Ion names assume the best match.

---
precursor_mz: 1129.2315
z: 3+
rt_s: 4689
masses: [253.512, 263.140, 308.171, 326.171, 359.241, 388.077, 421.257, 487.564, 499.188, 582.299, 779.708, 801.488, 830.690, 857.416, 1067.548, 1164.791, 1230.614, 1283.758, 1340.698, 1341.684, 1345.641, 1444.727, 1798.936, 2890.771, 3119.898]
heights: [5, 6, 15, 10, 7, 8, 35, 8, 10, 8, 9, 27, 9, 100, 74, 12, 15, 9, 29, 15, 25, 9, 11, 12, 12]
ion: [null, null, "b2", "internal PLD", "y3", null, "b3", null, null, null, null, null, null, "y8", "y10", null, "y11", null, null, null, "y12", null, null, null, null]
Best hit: [+57.0215]-LHIPIVAPLDTNC[+57.0215]DPDLVDYPIPGNDDAIR [very weak]; else LH[+57.0215]IPIVAPLDTNC[+57.0215]DPDLVDYPIPGNDDAIR [very weak]

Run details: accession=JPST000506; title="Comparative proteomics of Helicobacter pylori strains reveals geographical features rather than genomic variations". The sample: organism: Helicobacter pylori. Proteins were subjected to digestion with trypsin.